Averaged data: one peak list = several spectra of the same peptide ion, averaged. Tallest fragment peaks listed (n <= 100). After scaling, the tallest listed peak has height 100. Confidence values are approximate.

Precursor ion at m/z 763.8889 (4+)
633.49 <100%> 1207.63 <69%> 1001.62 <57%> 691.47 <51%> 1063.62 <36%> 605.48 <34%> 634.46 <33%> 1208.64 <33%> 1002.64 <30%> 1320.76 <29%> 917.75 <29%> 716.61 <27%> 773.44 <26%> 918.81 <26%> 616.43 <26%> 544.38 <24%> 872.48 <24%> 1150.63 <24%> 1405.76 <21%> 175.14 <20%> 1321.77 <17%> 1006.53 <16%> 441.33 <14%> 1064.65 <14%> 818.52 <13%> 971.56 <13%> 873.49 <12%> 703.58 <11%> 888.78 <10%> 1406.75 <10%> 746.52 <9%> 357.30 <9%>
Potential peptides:
1. KFPFIPVGDMSGEVVELGSGVTDFKPGDK 90%
Calculated mass: 3051.5263 Da | Matched intensity: 80% | Backbone bonds with an ion: 11 of 28 | Stretches of unproven order: K1-I5, P6-D9, M10-S11, G12-E13, V14-E16, V21-D23, K25-K29
Interpreted peaks: 544.38: y5 | 691.47: y6 | 1006.53: y9 | 1063.62: y10 | 1150.63: y11 | 1207.63: y12 | 1320.76: y13 | 917.75: y18++ | 633.49: b5 | 1001.62: b9 | 1405.76: b13 | 703.58: b13++ | 716.61: y14-H2O++ | 616.43: b5-NH3 | 605.48: a5 | 634.46: b5 isotope | 1002.64: b9 isotope | 1064.65: y10 isotope | 1208.64: y12 isotope | 1321.77: y13 isotope | 1406.75: b13 isotope

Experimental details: Taxonomy: Zea mays. Which fragmentation method? HCD. Low-resolution MS/MS; allow 0.5 m/z on fragment masses.